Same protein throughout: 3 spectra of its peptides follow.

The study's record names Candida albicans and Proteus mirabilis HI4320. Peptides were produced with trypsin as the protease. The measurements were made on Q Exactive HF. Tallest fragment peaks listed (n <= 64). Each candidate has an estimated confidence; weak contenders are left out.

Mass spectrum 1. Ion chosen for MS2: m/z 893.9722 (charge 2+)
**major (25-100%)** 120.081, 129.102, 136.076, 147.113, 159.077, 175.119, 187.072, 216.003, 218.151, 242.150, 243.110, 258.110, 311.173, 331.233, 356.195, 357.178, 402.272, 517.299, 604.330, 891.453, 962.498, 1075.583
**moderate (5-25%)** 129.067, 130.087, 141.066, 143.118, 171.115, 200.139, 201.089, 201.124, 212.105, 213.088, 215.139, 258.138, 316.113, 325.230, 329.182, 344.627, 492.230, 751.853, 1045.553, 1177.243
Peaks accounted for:
y1	147.113
y2	218.151
y3	331.233
y4	402.272
y5	517.299
y6	604.330
y9	891.453
y10	962.498
y11	1075.583
b2	187.072
b3	258.110
b4	357.178
y1-H2O	129.102
y1-NH3	130.087
y2-H2O	200.139
y2-NH3	201.124
a2	159.077
a4	329.182
int AG	129.067
int AV-CO	143.118
int AV	171.115
int EA	201.089
int QL	242.150
int NQ	243.110
int NQL	356.195
Putative peptide: GEAVNQLLAGMVSN[Deamidated]ALAK (99%)

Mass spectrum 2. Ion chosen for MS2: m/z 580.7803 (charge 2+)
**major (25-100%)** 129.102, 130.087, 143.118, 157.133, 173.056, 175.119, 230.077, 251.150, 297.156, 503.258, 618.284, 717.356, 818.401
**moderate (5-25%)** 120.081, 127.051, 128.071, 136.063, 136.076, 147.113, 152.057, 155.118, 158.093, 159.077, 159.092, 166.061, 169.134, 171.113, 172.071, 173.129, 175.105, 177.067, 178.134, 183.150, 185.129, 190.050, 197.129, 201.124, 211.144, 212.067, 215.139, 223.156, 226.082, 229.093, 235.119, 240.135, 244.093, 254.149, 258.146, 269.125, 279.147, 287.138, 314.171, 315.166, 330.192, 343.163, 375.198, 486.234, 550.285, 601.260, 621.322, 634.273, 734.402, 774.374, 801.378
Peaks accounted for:
y1	175.119
y3	375.198
y4	503.258
y5	618.284
y6	717.356
y7	818.401
b2	173.056
b3	230.077
b4	343.163
y1-NH3	158.093
y2-NH3	287.138
y4-NH3	486.234
y5-NH3	601.260
y7-NH3	801.378
b3-H2O	212.067
a4	315.166
Putative peptide: GN[Deamidated]GITVDQAER (98%)

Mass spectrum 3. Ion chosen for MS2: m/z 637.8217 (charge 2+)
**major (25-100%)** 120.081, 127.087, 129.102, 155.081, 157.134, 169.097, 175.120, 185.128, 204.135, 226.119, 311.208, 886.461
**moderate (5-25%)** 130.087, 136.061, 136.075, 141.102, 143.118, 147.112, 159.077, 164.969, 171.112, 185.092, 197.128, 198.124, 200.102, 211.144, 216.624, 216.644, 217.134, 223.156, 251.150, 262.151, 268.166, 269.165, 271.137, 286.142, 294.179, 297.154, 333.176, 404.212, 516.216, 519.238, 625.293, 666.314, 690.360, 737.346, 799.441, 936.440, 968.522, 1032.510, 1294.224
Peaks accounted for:
y1	147.112
y2	204.135
y3	333.176
y4	404.212
y5	519.238
y6	666.314
y7	737.346
y9	936.440
b2	155.081
b3	226.119
y1-H2O	129.102
y1-NH3	130.087
a2	127.087
a3	198.124
int PA-CO	141.102
int AI-CO	157.134
int PA	169.097
int AI	185.128
int AQ	200.102
int AQA	271.137
Imm-F	120.081
Putative peptide: GPAIAQAFDAEGK (99%)

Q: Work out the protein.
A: Glycine--tRNA ligase beta subunit (glyS, B4EZ95, Proteus mirabilis).

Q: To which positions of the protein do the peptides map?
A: GPAIAQAFDAEGK (74-86), GNGITVDQAER (97-107), GEAVNQLLAGMVSNALAK (124-141).

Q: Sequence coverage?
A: 6% (42 of 690 residues).